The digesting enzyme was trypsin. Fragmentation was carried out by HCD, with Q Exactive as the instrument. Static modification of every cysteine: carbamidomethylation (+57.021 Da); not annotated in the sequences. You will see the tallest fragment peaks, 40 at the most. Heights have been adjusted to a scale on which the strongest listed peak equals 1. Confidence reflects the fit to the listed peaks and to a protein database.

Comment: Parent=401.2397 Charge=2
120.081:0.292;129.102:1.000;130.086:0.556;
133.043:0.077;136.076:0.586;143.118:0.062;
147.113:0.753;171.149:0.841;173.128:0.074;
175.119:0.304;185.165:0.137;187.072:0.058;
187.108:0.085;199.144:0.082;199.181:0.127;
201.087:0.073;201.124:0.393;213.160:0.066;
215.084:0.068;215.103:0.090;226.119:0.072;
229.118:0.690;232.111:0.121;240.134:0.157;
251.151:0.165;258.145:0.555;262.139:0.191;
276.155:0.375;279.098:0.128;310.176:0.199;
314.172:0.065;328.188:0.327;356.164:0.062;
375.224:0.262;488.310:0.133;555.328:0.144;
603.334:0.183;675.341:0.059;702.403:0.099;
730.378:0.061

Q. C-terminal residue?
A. Lysine, symbol K.

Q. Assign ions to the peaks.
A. 129.102 is y(1)-H2O+, 130.086 is y(1)-NH3+, 147.113 is y(1)+, 171.149 is a(2)+, 199.144 is b(2)+, 258.145 is y(2)-H2O+, 276.155 is y(2)+, 314.172 is b(3)+, 328.188 is internal VDL, 375.224 is y(3)+, 488.310 is y(4)+, 603.334 is y(5)+, 702.403 is y(6)+

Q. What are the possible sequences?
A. VVDLVEK
Posterior probability: 0.99

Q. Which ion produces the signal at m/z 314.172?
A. The peak at m/z 314.172 is b(3)+: the first 3 residues (VVD), charge 1+.

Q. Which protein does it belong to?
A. Proline--tRNA ligase (proS, Q73KJ8), residues 579 to 585.